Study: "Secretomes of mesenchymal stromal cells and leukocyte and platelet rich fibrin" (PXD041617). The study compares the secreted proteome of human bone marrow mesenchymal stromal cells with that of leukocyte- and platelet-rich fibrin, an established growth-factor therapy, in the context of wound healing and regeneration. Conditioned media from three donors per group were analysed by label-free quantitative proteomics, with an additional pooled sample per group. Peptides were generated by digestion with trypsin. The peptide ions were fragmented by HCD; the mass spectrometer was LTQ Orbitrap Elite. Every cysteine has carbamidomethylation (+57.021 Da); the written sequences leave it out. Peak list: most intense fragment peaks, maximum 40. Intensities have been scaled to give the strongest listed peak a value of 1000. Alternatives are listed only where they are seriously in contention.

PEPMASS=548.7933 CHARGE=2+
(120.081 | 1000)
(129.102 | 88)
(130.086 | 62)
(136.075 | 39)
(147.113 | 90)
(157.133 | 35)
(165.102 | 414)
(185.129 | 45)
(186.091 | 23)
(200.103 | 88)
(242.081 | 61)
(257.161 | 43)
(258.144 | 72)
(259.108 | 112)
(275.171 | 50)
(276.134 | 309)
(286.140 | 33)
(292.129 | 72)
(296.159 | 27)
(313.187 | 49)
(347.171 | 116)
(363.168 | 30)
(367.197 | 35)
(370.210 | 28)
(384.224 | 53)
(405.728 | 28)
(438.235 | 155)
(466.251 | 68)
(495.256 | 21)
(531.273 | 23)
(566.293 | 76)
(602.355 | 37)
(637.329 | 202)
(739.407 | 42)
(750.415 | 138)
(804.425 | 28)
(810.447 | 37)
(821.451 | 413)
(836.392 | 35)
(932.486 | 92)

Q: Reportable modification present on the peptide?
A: No modification to report.

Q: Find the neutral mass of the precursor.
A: 1095.572 Da, calculated as (m/z − 1.00728) × 2.

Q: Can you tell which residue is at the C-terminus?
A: It is lysine (K).

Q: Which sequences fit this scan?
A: FQALAQYQK (confidence 99%)

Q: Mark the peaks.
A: 120.081 [immonium F]; 821.451 [y7]; 276.134 [b2]; 637.329 [y5]; 438.235 [y3]; 750.415 [y6]; 347.171 [b3]; 259.108 [b2-NH3]; 932.486 [y8-NH3]; 147.113 [y1]; 200.103 [QA internal]; 129.102 [y1-H2O]; 566.293 [y4]; 292.129 [QY internal]; 258.144 [y2-NH3]; 130.086 [y1-NH3]; 384.224 [QALA internal]; 275.171 [y2]; 313.187 [QAL internal]; 185.129 [AL internal]; 257.161 [y2-H2O]; 136.075 [immonium Y]; 367.197 [y6-NH3++]; 157.133 [AL-CO internal]; 363.168 [AQY internal]; 804.425 [y7-NH3]

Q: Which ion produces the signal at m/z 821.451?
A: Assignment for m/z 821.451: y7, i.e. the last 7 residues (ALAQYQK), charge 1+.

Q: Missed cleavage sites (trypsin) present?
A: No, none.

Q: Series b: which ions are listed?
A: b2 and b3.

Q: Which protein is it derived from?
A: Complement C3 (C3, P01024), residues 1276 to 1284 (shared; other genes: 1).